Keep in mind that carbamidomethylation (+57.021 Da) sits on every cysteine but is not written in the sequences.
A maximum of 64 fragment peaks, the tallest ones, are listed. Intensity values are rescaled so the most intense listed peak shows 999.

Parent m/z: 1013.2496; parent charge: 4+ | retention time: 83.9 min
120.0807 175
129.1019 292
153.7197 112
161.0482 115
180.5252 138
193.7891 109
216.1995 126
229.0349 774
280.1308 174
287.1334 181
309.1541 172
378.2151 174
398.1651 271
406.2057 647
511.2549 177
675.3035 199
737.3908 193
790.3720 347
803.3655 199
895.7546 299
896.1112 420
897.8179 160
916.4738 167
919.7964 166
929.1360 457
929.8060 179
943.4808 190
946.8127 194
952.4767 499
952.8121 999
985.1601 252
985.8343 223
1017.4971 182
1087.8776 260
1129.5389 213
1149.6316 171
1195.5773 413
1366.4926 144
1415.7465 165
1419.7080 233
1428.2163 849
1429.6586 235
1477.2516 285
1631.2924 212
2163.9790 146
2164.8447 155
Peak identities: [(280.1308, "y2 +FN"), (790.3720, "y7"), (1195.5773, "y11"), (129.1019, "b2(2+) +KK"), (737.3908, "b6"), (1129.5389, "b9 +NYD"), (1429.6586, "b12 +GKD"), (1428.2163, "b25(2+)"), (952.4767, "b25(3+)"), (675.3035, "y6-18"), (1419.7080, "b25-17(2+)"), (309.1541, "int PPN"), (398.1651, "int PGDQ"), (406.2057, "int PPPN"), (511.2549, "int PGDQI"), (120.0807, "immonium F"), (952.8121, "b25(3+)+i")]
Ranking:
#1 KKFFDANYDGKDYNPLLARQGQDVAPPPNPGDQIFN (confidence 0.60)
Neutral mass: 4048.969 Da

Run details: The sample was taken from Homo sapiens. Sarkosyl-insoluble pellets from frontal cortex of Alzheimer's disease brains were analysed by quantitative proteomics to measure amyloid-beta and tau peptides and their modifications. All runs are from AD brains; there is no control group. Recorded for this sample: material: frontal cortex; clinical group: Alzheimer's disease. The protein sample was treated with Lys-N for digestion. Setup: Orbitrap Eclipse, HCD.